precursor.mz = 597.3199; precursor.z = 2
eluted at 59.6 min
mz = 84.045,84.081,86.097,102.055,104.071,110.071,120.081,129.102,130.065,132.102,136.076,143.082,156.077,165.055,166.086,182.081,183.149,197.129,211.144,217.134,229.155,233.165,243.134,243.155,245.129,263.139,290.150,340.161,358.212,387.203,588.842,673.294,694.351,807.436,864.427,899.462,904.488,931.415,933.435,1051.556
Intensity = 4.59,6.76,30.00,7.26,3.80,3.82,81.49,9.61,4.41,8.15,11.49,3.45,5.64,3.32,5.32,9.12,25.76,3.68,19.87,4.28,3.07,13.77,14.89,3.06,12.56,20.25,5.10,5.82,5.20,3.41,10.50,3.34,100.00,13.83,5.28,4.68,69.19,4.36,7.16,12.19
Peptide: AAFPLPSRTSF
Match probability: 99%
Mods: none
Elemental formula: C56H84N14O15
Explained intensity: 69%
Backbone bonds with an ion: 5 of 10
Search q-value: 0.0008
Protein: Kell blood group glycoprotein (KEL, P23276)
Protein positions: 616-626
Observed mass: 1192.625 Da
Stretches of unproven order: P6-S10
Assignments: y1+ at 166.086, y6+ at 694.351, y7+ at 807.436, y8+ at 904.488, y9+ at 1051.556, b2+ at 143.082, b3+ at 290.150, b4+ at 387.203, internal-PL-CO at 183.149, internal-PL at 211.144, internal-FP-CO at 217.134, internal-FP at 245.129, internal-FPL at 358.212, imm L/I at 86.097, imm F at 120.081

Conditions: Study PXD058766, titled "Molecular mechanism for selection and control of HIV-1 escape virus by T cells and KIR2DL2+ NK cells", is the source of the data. The study's record names Homo sapiens and Human immunodeficiency virus 1. HLA class I-peptide complexes immunoprecipitated with W6/32 from infected cells, acid-eluted, RP-HPLC pre-fractionated into odd/even pools; nanoLC C18 60 min gradient, Q Exactive HF-X DDA, HCD. Experimental condition: strain: CD4.221-C*12:02; material: B lymphoblastoid cells; treatment: HIV-1 NL4-3 PolV472A infection; genotype: virus Pol V472A mutant; time: 3 days post infection; extract: HLA class I peptides (W6/32 immunoprecipitation); fraction: odd fraction pool. Data were acquired on peptides that had not been treated with a protease.